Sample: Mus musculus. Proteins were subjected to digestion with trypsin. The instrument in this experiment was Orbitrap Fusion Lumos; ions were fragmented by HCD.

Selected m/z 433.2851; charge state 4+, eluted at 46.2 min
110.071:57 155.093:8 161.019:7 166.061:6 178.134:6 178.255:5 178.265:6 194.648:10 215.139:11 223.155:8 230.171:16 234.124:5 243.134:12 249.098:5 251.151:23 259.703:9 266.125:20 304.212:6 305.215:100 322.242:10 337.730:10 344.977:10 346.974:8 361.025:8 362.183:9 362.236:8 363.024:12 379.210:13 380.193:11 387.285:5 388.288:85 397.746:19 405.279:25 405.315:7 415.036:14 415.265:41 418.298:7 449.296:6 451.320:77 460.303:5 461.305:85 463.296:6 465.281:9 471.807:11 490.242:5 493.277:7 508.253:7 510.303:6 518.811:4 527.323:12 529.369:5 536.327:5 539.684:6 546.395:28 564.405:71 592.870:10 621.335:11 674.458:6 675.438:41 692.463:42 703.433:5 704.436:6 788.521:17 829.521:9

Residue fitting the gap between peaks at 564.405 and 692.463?
A difference of 128.058 is observed; it matches glutamine (Q), residue mass 128.059.

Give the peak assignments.
* 110.071 = imm. H
* 305.215 = whole tag
* 362.183 = internal ELH-H2O
* 379.210 = internal LHQ
* 380.193 = internal ELH
* 415.265 = y4++
* 451.320 = y1
* 463.296 = y5-NH3++
* 471.807 = y5++
* 493.277 = internal LELH
* 508.253 = internal ELHQ
* 527.323 = y6-H2O++
* 529.369 = b2-NH3
* 536.327 = y6++
* 539.684 = y8+++
* 546.395 = b2
* 564.405 = y2
* 592.870 = y7++
* 674.458 = y3-H2O
* 675.438 = y3-NH3
* 692.463 = y3
* 788.521 = b4
* 829.521 = y4

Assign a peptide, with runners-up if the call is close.
- IK(+304.21)LELHQLK(+304.21) (prob. 99%)